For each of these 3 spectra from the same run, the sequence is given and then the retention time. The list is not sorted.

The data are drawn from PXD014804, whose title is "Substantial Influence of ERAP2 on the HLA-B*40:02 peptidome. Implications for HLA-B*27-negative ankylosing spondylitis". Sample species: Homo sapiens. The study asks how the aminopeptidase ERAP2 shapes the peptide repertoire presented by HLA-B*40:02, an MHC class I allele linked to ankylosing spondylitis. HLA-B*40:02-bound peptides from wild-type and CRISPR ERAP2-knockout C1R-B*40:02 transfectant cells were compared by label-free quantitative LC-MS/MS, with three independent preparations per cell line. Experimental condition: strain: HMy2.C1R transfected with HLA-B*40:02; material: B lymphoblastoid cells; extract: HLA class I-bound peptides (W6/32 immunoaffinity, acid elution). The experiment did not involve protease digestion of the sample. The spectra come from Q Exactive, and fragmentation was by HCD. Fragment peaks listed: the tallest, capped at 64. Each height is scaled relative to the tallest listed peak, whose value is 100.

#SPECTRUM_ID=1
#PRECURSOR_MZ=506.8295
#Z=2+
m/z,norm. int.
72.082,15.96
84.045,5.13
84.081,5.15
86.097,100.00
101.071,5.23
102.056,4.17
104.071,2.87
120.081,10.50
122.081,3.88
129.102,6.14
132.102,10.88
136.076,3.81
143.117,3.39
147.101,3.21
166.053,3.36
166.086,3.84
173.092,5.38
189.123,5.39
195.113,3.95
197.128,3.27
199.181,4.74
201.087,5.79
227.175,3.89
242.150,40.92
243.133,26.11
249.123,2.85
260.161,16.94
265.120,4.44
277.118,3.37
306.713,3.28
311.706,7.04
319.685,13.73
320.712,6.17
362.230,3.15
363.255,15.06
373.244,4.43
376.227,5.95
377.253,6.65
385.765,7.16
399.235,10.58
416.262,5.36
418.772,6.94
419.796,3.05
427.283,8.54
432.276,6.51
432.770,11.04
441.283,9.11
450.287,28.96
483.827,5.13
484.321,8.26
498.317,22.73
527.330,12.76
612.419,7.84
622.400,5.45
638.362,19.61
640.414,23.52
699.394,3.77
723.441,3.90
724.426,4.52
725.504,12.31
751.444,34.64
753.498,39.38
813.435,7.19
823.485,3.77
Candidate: REIKILQL, 99%
Identified fragments:
- 86.097: L/I immonium
- 242.150: y(2)-H2O
- 753.498: b(6)
- 243.133: y(2)-NH3
- 640.414: b(5)
- 498.317: precursor-NH3++
- 260.161: y(2)
- 527.330: b(4)
- 725.504: a(6)
- 432.770: b(7)-NH3++
- 132.102: y(1)
- 399.235: b(3)
- 441.283: b(7)++
- 612.419: a(5)
- 311.706: b(5)-H2O++
- 377.253: b(6)++
- 432.276: b(7)-H2O++
- 320.712: b(5)++
- 622.400: b(5)-H2O
- 101.071: Q immonium
- 84.081: K-NH3 immonium
- 84.045: E-H2O immonium
- 199.181: int(IL-CO)
- 373.244: y(3)
- 102.056: E immonium
- 227.175: int(IL)
Recorded at 67.4 min

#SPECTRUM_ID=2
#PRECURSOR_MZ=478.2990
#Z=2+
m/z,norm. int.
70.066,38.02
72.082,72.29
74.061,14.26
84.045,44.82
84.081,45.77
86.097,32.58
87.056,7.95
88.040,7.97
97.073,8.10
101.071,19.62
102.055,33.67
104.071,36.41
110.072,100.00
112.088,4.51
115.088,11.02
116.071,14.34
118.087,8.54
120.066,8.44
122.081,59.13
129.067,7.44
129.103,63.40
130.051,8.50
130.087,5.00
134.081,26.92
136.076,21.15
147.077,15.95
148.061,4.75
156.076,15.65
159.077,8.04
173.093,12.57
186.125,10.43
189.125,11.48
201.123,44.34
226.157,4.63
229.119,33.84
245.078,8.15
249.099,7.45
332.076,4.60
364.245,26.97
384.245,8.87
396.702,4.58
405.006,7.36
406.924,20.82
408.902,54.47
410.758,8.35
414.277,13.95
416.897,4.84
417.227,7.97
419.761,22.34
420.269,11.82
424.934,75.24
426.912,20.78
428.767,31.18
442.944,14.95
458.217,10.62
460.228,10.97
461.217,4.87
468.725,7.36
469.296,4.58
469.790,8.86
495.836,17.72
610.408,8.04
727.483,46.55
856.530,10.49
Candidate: VEGKKPKAV, 95%
Identified fragments:
- 72.082: V immonium
- 727.483: y(7)
- 84.081: K-NH3 immonium
- 84.045: E-H2O immonium
- 201.123: a(2)
- 70.066: P immonium
- 229.119: b(2)
- 102.055: E immonium
- 428.767: y(8)++
- 364.245: y(7)++
- 419.761: b(8)++
- 414.277: y(4)
- 189.125: y(2)
- 856.530: y(8)
- 384.245: b(7)++
- 469.790: precursor-NH3++
- 118.087: y(1)
- 410.758: b(8)-H2O++
- 469.296: precursor-H2O++
Recorded at 10.6 min

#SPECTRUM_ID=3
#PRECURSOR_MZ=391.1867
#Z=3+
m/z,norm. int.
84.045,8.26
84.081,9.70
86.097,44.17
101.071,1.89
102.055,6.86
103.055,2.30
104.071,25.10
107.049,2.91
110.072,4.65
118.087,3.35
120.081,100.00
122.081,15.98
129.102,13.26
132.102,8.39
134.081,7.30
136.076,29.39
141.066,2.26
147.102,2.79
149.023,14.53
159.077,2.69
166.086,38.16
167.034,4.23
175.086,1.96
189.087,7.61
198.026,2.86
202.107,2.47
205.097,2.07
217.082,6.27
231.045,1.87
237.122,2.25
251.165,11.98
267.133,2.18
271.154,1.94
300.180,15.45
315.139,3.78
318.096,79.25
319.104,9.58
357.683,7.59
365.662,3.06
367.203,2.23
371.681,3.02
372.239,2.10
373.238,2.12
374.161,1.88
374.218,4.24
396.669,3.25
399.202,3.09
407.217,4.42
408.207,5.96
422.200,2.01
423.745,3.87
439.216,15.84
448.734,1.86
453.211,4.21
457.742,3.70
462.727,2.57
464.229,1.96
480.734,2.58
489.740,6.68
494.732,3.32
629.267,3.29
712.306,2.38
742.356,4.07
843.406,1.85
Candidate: SEKHM(ox)IYTF, 98%
Identified fragments:
- 120.081: F immonium
- 86.097: L/I immonium
- 166.086: y(1)
- 136.076: Y immonium
- 84.081: K-NH3 immonium
- 84.045: E-H2O immonium
- 189.087: a(2)
- 102.055: E immonium
- 217.082: b(2)
- 110.072: H immonium
- 453.211: b(7)++
- 742.356: b(6)
- 315.139: b(5)++
- 494.732: b(8)-H2O++
- 629.267: b(5)
- 371.681: b(6)++
- 267.133: y(2)
- 464.229: b(4)-H2O
Recorded at 49.1 min